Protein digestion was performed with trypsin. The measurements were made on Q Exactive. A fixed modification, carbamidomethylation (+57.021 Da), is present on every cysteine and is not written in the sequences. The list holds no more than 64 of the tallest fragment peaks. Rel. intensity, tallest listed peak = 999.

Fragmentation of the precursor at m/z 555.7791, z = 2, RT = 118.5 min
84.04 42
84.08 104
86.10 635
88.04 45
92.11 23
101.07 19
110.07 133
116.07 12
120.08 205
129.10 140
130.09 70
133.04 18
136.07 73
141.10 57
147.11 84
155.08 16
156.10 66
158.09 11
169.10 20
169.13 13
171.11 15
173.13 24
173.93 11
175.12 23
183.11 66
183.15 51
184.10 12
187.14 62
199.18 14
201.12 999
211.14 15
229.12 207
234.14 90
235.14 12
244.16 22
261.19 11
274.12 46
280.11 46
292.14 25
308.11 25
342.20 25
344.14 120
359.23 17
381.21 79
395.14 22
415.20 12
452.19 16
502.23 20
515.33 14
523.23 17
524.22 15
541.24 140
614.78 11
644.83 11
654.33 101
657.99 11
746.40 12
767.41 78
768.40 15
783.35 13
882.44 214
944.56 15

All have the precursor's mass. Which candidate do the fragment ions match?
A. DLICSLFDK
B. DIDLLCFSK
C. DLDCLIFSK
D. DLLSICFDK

Candidate B, DIDLLCFSK. A count of matched b and y ions gives 5 for A, 9 for B, 7 for C and 4 for D.

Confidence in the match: 0.99
Labelled peaks:
ion	m/z
a2	201.12
immonium L/I	86.10
y7	882.44
b2	229.12
immonium F	120.08
y1-H2O	129.10
y4	541.24
b3	344.14
immonium K-NH3	84.08
y5	654.33
y2	234.14
y1	147.11
y3	381.21
y6	767.41
y1-NH3	130.09
int. CF-CO	280.11
int. LC	274.12
a1	88.04
int. IDL	342.20
int. CF	308.11
int. CFS	395.14
int. DLLC	502.23
immonium C(cam)	133.04
y4-H2O	523.23
y4-NH3	524.22